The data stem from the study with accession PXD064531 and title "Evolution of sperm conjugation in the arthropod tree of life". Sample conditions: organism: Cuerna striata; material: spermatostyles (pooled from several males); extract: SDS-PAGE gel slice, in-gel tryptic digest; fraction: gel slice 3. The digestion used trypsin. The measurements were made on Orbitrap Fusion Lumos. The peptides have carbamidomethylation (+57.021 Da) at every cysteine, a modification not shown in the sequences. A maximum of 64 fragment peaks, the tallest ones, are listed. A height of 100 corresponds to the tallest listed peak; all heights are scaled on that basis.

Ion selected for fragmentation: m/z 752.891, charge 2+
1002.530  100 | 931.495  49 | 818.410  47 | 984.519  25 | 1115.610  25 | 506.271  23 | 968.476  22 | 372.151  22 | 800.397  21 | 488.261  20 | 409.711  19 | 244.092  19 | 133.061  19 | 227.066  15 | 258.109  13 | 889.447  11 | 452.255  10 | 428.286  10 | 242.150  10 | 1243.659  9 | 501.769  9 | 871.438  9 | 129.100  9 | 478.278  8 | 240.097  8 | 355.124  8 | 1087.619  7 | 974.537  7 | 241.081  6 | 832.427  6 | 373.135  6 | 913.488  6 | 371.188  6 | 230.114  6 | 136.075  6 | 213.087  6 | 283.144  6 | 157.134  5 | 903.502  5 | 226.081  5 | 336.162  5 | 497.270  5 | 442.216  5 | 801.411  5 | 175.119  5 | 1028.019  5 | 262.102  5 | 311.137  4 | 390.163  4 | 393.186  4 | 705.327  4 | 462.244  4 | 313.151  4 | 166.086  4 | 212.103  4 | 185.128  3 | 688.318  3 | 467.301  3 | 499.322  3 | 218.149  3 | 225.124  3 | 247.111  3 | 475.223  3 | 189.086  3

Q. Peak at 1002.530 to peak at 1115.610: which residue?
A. A difference of 113.080 is observed; it matches leucine or isoleucine (L/I), residue mass 113.084.

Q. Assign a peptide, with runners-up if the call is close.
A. IGPHTPSQLAIQEN
Certainty: 99%

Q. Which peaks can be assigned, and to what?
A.
133.061  y1
157.134  int. LA-CO
185.128  int. LA
230.114  int. QE-CO
240.097  int. QE-H2O
242.150  int. QL
244.092  y2-H2O
258.109  int. QE
262.102  y2
313.151  int. PSQ
336.162  int. PHT
372.151  y3-H2O
373.135  y3-NH3
390.163  y3
393.186  int. GPHT
409.711  b8++
478.278  a5
488.261  b5-H2O
497.270  int. PSQLA
501.769  b10++
506.271  b5
800.397  b8-H2O
818.410  b8
903.502  a9
913.488  b9-H2O
931.495  b9
974.537  a10
984.519  b10-H2O
1002.530  b10
1087.619  a11
1115.610  b11
1243.659  b12

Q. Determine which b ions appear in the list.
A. b5, b8, b9, b10, b11 and b12.